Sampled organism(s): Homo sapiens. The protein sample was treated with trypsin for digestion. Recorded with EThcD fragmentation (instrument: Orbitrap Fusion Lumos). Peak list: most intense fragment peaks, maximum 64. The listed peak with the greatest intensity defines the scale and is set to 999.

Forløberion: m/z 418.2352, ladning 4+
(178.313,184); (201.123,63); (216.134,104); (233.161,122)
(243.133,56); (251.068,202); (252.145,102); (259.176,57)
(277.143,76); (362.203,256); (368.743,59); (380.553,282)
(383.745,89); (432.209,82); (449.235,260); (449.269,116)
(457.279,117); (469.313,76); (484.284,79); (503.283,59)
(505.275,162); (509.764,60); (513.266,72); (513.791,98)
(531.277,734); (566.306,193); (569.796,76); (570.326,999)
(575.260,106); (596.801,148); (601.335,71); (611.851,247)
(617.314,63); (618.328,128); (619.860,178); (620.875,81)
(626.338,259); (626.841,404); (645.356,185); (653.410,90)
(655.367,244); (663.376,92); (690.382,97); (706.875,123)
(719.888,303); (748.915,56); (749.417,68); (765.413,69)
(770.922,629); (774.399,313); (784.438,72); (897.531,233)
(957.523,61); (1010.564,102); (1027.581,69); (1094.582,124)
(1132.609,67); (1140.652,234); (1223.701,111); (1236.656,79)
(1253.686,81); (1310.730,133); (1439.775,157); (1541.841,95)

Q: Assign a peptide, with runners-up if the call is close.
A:
1. SKESVPEFPLSPPKK (prob. 0.99)

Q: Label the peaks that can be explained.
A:
201.12: internal-LS
216.13: b2
233.16: c2
362.20: c3
380.55: y10+++
383.75: y7++
432.21: b4
449.24: c4
449.27: z8++
457.28: y8++
469.31: y4
503.28: a5
509.76: c9++
513.27: b5-H2O
513.79: z9++
531.28: b5
566.31: c10++
570.33: y10++
611.85: z11++
619.86: y11++
645.36: c6
653.41: z6
655.37: z12++
663.38: y12++
706.88: c13++
719.89: z13++
770.92: c14++
774.40: c7
897.53: z8
1027.58: z9+H
1223.70: z11+H
1310.73: z12+H
1439.78: z13+H

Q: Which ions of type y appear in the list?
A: y4, y7, y8, y10, y11 and y12.

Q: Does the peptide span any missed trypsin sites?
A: The chain stayed uncut after K2 and K14, which makes 2.

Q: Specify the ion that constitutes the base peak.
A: The peak at m/z 570.326 is y10++: the last 10 residues (PEFPLSPPKK), charge 2+.